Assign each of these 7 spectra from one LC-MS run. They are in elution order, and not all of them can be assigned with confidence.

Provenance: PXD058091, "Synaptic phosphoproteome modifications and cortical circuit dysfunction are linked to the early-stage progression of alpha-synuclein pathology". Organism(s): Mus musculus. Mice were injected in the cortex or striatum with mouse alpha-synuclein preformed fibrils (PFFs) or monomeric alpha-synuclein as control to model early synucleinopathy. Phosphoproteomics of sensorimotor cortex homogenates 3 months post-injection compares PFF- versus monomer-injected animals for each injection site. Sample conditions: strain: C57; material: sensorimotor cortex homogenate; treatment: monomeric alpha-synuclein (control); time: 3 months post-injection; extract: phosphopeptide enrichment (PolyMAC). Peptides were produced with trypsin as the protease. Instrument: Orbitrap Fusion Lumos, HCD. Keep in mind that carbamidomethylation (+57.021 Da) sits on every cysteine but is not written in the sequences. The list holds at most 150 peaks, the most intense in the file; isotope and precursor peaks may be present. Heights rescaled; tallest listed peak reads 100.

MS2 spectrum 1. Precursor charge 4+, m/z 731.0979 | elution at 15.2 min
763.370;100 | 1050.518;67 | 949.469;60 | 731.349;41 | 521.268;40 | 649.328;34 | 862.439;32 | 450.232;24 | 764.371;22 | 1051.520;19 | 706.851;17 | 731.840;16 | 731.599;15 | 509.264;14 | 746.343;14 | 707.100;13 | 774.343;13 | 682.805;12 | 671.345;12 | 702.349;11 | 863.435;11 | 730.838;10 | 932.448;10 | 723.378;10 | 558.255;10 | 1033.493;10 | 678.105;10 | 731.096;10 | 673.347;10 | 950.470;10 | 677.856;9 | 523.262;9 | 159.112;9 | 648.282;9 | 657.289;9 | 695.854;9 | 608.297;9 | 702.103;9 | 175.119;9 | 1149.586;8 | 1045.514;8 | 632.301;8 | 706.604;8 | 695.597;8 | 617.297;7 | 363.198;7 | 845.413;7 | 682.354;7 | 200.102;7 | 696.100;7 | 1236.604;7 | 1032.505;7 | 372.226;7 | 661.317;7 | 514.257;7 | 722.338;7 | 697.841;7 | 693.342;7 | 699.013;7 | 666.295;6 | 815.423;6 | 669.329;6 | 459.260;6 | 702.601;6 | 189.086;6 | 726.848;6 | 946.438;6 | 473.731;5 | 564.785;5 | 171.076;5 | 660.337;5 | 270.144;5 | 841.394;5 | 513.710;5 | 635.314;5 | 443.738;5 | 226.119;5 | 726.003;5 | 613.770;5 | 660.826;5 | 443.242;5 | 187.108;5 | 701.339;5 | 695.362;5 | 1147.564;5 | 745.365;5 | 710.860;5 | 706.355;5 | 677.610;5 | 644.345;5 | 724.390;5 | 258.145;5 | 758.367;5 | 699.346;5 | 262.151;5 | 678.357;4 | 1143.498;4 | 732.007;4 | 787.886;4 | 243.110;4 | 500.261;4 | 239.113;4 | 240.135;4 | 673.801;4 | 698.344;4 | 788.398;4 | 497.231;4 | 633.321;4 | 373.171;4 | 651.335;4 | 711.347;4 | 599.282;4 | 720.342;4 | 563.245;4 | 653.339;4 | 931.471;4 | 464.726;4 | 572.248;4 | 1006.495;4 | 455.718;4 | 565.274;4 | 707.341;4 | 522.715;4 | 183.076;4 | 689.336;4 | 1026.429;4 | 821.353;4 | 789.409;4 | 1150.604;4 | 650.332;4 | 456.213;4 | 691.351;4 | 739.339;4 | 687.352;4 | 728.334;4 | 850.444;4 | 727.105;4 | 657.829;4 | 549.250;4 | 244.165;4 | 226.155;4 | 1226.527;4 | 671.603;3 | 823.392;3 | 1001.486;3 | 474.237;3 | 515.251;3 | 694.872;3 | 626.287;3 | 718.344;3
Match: VDFT[+79.9663]PSERITSLVVSCNQLCMSLGK
ID confidence: 55%
Alternative assignments: VDFTPSERIT[+79.9663]SLVVSCNQLCMSLGK [15%]; VDFTPS[+79.9663]ERITSLVVSCNQLCMSLGK [15%]
The peaks do not settle the modification site.
Annotated peaks, taking the likeliest candidate:
| m/z | ion |
|---|---|
| 159.112 | y3++ +LGK |
| 1050.518 | y9 |
| 563.245 | b9++ |
| 1226.527 | b10 +T |
| 613.770 | b10++ |
| 657.289 | b11++ +S |
| 763.370 | b13++ +LV |
| 1032.505 | y9-H2O |
| 1033.493 | y9-NH3 |
| 739.339 | y13-H2O++ |
| 514.257 | b9-H3PO4++ |
| 564.785 | b10-H3PO4++ |
| 608.297 | b11-H3PO4++ |
| 648.282 | b11-H2O++ |
| 187.108 | a2 |
| 706.604 | p-H3PO4++++ |
| 726.848 | p-NH3++++ |
| 731.096 | p++++ |
| 240.135 | internal SLG-H2O |
| 258.145 | internal SLG |
| 706.851 | p-H3PO4++++ isotope |
| 707.100 | p-H3PO4++++ 2nd isotope |
| 727.105 | p-NH3++++ isotope |
| 1051.520 | y9 isotope |

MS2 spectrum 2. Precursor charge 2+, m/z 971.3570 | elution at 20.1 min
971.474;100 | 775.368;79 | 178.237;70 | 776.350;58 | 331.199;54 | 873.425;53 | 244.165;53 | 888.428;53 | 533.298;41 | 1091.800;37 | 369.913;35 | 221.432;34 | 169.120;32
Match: SASS[+79.9663]DTS[+79.9663]EELNSQDSPK
ID confidence: 10%
Alternative assignments: SASSDT[+79.9663]S[+79.9663]EELNSQDSPK [10%]; S[+79.9663]ASS[+79.9663]DTSEELNSQDSPK [10%]; S[+79.9663]AS[+79.9663]SDTSEELNSQDSPK [10%]
The peaks do not settle the modification site.
Annotated peaks, taking the likeliest candidate:
| m/z | ion |
|---|---|
| 244.165 | y2 +PK |
| 331.199 | y3 +S |
| 775.368 | y7 |
| 888.428 | y8 +L |

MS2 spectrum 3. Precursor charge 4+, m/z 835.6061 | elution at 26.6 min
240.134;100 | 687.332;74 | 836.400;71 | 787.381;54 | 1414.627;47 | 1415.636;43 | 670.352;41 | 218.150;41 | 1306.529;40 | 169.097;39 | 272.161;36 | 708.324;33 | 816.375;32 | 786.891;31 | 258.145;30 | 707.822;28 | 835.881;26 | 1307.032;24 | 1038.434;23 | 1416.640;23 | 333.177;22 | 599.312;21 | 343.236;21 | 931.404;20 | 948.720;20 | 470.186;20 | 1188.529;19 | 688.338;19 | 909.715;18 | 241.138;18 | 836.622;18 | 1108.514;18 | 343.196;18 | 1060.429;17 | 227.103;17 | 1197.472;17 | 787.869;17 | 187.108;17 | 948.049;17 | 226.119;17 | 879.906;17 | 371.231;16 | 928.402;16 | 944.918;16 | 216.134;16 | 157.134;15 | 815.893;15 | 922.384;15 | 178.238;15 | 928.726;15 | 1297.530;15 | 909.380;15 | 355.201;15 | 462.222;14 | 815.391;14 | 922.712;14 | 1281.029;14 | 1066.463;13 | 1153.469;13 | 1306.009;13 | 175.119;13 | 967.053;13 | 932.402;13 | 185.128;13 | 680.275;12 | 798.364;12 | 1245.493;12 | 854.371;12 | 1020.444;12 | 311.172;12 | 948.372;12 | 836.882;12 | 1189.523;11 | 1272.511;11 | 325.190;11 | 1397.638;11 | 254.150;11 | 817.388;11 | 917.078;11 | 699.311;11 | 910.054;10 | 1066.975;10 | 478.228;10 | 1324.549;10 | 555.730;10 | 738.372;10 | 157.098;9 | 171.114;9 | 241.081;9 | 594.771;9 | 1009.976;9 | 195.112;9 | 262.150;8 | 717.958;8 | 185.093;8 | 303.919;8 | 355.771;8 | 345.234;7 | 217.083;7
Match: VSALAGPS[+79.9663]SDDENEEESKPEKEDEPQEDAK
ID confidence: 50%
Alternative assignments: VSALAGPSS[+79.9663]DDENEEESKPEKEDEPQEDAK [45%]
The peaks do not settle the modification site.
Annotated peaks, taking the likeliest candidate:
| m/z | ion |
|---|---|
| 218.150 | y2 +AK |
| 333.177 | y3 +D |
| 462.222 | y4 +E |
| 687.332 | y6 +PQ |
| 816.375 | y7 +E |
| 931.404 | y8 +D |
| 1060.429 | y9 +E |
| 1188.529 | y10 +K |
| 594.771 | y10++ |
| 1414.627 | y12 +PE |
| 707.822 | y12++ |
| 815.391 | y14++ +SK |
| 879.906 | y15++ +E |
| 187.108 | b2 +VS |
| 258.145 | b3 +A |
| 371.231 | b4 +L |
| 798.364 | y7-H2O |
| 699.311 | y12-NH3++ |
| 169.097 | b2-H2O |
| 240.134 | b3-H2O |
| 343.236 | a4 |
| 226.119 | internal AGP |
| 254.150 | internal SAL-H2O |
| 272.161 | internal SAL |
| 343.196 | internal SALA |
| 355.201 | internal KPE |
| 470.186 | internal DEPQ |
| 241.138 | b3-H2O isotope |
| 688.338 | y6 isotope |
| 708.324 | y12++ isotope |
| 815.893 | y14++ isotope |
| 932.402 | y8 isotope |
| 1189.523 | y10 isotope |
| 1415.636 | y12 isotope |
| 1416.640 | y12 2nd isotope |

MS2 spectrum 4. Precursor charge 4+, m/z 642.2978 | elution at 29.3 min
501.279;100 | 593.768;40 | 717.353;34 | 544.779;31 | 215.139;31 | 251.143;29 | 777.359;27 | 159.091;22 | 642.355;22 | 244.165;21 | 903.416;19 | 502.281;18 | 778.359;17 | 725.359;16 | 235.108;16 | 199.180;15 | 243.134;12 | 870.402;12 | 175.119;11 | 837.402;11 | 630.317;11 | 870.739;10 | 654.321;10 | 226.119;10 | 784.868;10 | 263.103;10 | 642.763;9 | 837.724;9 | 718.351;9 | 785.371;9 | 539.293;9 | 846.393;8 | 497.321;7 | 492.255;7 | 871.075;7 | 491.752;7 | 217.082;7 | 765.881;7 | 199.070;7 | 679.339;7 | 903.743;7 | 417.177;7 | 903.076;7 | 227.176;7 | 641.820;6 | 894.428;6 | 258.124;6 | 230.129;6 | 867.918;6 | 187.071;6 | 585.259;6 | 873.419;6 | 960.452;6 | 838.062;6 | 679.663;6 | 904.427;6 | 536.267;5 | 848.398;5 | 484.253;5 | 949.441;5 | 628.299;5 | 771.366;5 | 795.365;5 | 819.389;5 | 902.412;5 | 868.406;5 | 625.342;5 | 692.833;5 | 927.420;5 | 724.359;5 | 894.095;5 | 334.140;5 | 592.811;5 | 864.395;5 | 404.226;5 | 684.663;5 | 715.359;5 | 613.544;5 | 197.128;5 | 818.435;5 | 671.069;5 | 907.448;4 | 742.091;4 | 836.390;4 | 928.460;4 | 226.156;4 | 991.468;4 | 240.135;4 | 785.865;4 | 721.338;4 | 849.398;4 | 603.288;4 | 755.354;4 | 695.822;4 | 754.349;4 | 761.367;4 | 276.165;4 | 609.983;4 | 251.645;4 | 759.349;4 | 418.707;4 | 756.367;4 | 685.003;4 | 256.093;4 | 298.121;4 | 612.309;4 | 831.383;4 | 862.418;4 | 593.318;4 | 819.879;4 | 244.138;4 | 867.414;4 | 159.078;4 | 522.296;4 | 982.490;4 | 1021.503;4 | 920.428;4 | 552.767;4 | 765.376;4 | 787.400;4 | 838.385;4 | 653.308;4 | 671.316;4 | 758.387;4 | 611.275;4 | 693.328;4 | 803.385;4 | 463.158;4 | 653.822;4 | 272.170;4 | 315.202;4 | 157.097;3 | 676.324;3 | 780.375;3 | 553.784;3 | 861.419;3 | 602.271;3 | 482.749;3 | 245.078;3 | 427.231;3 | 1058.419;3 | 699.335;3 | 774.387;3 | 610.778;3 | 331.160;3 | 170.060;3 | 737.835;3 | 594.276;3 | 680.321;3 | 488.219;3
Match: IISAHGCKVDNSS[+79.9663]LTGESEPQTR
ID confidence: 30%
Alternative assignments: IISAHGCKVDNS[+79.9663]SLTGESEPQTR [25%]; IIS[+79.9663]AHGCKVDNSSLTGESEPQTR [20%]; IISAHGCKVDNSSLT[+79.9663]GESEPQTR [15%]
The peaks do not settle the modification site.
Annotated peaks, taking the likeliest candidate:
| m/z | ion |
|---|---|
| 175.119 | y1 +R |
| 276.165 | y2 +T |
| 404.226 | y3 +Q |
| 501.279 | y4 +P |
| 251.143 | y4++ |
| 630.317 | y5 +E |
| 717.353 | y6 +S |
| 846.393 | y7 +E |
| 903.416 | y8 +G |
| 227.176 | b2 +II |
| 522.296 | b5 +SAH |
| 484.253 | y4-NH3 |
| 612.309 | y5-H2O |
| 699.335 | y6-H2O |
| 721.338 | b7-H2O |
| 676.324 | b13-H3PO4++ |
| 199.180 | a2 |
| 251.645 | y4++ isotope |
| 502.281 | y4 isotope |
| 718.351 | y6 isotope |
| 904.427 | y8 isotope |

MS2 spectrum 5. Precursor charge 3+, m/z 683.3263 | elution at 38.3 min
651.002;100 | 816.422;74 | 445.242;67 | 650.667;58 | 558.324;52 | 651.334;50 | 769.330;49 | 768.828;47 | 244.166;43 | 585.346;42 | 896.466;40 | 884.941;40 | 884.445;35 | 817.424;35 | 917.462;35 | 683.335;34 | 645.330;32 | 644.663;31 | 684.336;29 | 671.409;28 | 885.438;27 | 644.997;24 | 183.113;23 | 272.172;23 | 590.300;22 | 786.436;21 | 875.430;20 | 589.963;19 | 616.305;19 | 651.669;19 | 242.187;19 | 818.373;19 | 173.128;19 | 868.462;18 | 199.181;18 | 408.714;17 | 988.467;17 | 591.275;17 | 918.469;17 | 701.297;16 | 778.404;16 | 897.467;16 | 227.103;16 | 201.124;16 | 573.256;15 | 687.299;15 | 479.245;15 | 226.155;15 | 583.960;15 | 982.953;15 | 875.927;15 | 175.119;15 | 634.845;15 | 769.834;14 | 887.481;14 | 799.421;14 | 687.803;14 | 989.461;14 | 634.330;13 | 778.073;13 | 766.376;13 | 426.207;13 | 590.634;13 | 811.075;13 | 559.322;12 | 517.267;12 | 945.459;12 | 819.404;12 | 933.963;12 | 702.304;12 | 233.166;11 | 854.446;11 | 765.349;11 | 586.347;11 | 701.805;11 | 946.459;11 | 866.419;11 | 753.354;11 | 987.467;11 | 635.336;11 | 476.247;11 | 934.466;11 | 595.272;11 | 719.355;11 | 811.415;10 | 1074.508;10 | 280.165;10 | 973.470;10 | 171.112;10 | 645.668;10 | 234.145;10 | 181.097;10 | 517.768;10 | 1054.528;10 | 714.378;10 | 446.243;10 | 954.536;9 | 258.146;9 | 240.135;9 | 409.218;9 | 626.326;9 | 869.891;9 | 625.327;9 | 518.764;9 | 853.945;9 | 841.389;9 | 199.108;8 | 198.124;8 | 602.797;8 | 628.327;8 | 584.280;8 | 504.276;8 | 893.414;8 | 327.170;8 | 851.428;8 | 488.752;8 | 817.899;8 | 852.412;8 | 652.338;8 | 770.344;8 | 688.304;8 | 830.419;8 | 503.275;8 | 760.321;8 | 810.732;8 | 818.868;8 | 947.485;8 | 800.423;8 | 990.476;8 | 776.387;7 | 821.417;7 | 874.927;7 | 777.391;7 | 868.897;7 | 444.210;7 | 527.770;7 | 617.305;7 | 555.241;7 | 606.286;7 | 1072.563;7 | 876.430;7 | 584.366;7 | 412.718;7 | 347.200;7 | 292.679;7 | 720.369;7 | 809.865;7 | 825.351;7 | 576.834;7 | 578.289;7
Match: S[+79.9663]LPDRTPFHTSLHSGTSK
ID confidence: 55%
Alternative assignments: SLPDRT[+79.9663]PFHTSLHSGTSK [35%]
The peaks do not settle the modification site.
Annotated peaks, taking the likeliest candidate:
| m/z | ion |
|---|---|
| 234.145 | y2 +SK |
| 479.245 | y5 +SGT |
| 616.305 | y6 +H |
| 816.422 | y8 +SL |
| 408.714 | y8++ |
| 917.462 | y9 +T |
| 1054.528 | y10 +H |
| 527.770 | y10++ |
| 884.445 | y16++ |
| 589.963 | y16+++ |
| 518.764 | y10-H2O++ |
| 875.430 | y16-H2O++ |
| 183.113 | b2-H3PO4 |
| 280.165 | b3-H3PO4 |
| 896.466 | b8-H3PO4 |
| 517.267 | b9-H3PO4++ |
| 650.667 | p-H3PO4+++ |
| 409.218 | y8++ isotope |
| 517.768 | b9-H3PO4++ isotope |
| 590.300 | y16+++ isotope |
| 590.634 | y16+++ 2nd isotope |
| 617.305 | y6 isotope |
| 651.002 | p-H3PO4+++ isotope |
| 651.334 | p-H3PO4+++ 2nd isotope |
| 651.669 | p-H3PO4+++ 3rd isotope |
| 817.424 | y8 isotope |
| 875.927 | y16-H2O++ isotope |
| 876.430 | y16-H2O++ 2nd isotope |
| 884.941 | y16++ isotope |
| 885.438 | y16++ 2nd isotope |
| 897.467 | b8-H3PO4 isotope |
| 918.469 | y9 isotope |

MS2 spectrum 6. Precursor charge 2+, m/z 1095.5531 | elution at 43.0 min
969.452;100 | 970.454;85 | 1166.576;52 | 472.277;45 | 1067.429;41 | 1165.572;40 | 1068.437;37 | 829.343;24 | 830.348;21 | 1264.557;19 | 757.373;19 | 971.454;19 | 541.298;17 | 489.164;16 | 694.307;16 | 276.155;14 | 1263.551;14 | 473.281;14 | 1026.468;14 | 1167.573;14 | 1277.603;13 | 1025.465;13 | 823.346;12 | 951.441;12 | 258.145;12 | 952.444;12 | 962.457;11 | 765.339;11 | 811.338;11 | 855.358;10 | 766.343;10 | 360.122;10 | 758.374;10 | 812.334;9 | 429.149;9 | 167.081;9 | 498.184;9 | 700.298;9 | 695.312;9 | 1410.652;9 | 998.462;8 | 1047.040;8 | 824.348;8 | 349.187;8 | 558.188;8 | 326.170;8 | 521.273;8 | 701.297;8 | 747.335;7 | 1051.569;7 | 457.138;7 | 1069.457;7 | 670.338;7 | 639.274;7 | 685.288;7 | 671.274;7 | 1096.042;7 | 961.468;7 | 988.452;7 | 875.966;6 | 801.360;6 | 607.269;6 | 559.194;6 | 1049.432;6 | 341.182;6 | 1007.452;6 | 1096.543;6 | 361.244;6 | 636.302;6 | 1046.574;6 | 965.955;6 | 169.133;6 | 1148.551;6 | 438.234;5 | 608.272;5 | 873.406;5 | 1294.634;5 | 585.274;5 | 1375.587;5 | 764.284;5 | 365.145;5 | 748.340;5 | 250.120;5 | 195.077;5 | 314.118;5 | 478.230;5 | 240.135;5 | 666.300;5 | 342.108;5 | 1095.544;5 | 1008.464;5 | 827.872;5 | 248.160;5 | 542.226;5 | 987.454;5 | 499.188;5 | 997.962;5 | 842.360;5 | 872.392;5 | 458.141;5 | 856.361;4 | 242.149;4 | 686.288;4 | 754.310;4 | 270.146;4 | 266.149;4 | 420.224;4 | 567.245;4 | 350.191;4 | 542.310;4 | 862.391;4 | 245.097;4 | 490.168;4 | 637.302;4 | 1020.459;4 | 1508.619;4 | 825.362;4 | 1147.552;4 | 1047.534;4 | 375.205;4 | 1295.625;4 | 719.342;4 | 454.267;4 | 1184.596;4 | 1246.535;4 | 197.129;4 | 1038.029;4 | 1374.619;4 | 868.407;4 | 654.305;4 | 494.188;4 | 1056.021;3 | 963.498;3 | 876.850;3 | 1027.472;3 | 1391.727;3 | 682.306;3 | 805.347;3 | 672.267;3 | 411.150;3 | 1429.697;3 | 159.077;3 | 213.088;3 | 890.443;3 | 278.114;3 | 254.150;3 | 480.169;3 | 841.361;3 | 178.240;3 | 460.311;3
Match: IAGTPGTGGRLS[+79.9663]PENNQVLTK
ID confidence: 60%
Alternative assignments: IAGT[+79.9663]PGTGGRLSPENNQVLTK [15%]; IAGTPGT[+79.9663]GGRLSPENNQVLTK [10%]
The peaks do not settle the modification site.
Annotated peaks, taking the likeliest candidate:
| m/z | ion |
|---|---|
| 248.160 | y2 +TK |
| 361.244 | y3 +L |
| 460.311 | y4 +V |
| 242.149 | b3 +IAG |
| 1148.551 | b12 |
| 1374.619 | b14 +PE |
| 965.955 | y18-H2O++ |
| 1046.574 | p-H3PO4++ |
| 1095.544 | p++ |
| 1096.042 | p++ isotope |
| 1096.543 | p++ 2nd isotope |

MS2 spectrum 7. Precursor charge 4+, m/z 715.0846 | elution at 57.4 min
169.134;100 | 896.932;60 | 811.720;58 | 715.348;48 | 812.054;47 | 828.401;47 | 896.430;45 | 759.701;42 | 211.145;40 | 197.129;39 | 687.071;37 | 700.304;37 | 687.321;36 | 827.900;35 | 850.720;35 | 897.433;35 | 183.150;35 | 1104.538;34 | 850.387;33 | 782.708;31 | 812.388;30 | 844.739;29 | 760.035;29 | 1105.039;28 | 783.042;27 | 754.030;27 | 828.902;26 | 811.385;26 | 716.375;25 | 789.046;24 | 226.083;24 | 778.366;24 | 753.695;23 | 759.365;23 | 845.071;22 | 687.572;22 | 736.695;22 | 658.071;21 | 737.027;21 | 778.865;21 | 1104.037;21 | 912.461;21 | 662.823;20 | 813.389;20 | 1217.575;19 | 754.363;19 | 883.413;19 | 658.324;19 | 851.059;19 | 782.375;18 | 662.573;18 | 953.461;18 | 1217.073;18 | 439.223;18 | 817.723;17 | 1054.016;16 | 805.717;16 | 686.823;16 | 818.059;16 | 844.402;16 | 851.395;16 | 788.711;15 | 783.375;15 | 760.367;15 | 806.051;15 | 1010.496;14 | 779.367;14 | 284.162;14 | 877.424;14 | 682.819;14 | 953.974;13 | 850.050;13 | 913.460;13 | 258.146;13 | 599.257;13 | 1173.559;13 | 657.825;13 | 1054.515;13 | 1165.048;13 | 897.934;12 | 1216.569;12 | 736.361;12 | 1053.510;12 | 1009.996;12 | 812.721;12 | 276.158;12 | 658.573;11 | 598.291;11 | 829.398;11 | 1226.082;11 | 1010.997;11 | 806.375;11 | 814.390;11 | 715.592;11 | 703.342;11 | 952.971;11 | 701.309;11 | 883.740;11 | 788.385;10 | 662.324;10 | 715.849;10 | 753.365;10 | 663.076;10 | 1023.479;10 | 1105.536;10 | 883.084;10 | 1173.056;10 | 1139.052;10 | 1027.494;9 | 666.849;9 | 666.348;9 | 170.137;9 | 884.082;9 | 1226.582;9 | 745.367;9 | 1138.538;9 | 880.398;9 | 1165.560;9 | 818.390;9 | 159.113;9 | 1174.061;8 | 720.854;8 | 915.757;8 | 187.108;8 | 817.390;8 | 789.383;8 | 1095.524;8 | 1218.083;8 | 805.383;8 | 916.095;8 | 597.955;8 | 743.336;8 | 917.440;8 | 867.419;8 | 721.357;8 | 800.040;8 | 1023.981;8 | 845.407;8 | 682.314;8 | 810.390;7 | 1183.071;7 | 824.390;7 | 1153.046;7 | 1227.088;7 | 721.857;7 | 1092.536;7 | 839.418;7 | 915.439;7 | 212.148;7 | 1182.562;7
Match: LPVS[+79.9663]SSTSNLHVDREQDVITCYEK
ID confidence: 40%
Alternative assignments: LPVSSS[+79.9663]TSNLHVDREQDVITCYEK [30%]; LPVSS[+79.9663]STSNLHVDREQDVITCYEK [25%]
The peaks do not settle the modification site.
Annotated peaks, taking the likeliest candidate:
| m/z | ion |
|---|---|
| 276.158 | y2 +EK |
| 439.223 | y3 +Y |
| 599.257 | y4 +C |
| 700.304 | y5 +T |
| 912.461 | y7 +VI |
| 1027.494 | y8 +D |
| 720.854 | y11++ +REQ |
| 778.366 | y12++ +D |
| 827.900 | y13++ +V |
| 896.430 | y14++ +H |
| 597.955 | y14+++ |
| 952.971 | y15++ +L |
| 1009.996 | y16++ +N |
| 1053.510 | y17++ +S |
| 1104.037 | y18++ +T |
| 736.361 | y18+++ |
| 850.050 | y21+++ +S[+79.9663]SS |
| 686.823 | y23++++ +PV |
| 211.145 | b2 +LP |
| 753.695 | b20+++ |
| 258.146 | y2-H2O |
| 1095.524 | y18-NH3++ |
| 1138.538 | y19-H2O++ |
| 1182.562 | y20-NH3++ |
| 183.150 | a2 |
| 212.148 | b2 isotope |
| 598.291 | y14+++ isotope |
| 687.071 | y23++++ isotope |
| 687.321 | y23++++ 2nd isotope |
| 687.572 | y23++++ 3rd isotope |
| 701.309 | y5 isotope |
| 721.357 | y11++ isotope |
| 721.857 | y11++ 2nd isotope |
| 736.695 | y18+++ isotope |
| 737.027 | y18+++ 2nd isotope |
| 754.030 | b20+++ isotope |
| 754.363 | b20+++ 2nd isotope |
| 778.865 | y12++ isotope |
| 779.367 | y12++ 2nd isotope |
| 828.401 | y13++ isotope |
| 828.902 | y13++ 2nd isotope |
| 829.398 | y13++ 3rd isotope |
| 850.387 | y21+++ isotope |
| 850.720 | y21+++ 2nd isotope |
| 851.059 | y21+++ 3rd isotope |
| 896.932 | y14++ isotope |
| 897.433 | y14++ 2nd isotope |
| 897.934 | y14++ 3rd isotope |
| 913.460 | y7 isotope |
| 1010.496 | y16++ isotope |
| 1010.997 | y16++ 2nd isotope |
| 1054.016 | y17++ isotope |
| 1054.515 | y17++ 2nd isotope |
| 1104.538 | y18++ isotope |
| 1105.039 | y18++ 2nd isotope |
| 1105.536 | y18++ 3rd isotope |
| 1183.071 | y20-NH3++ isotope |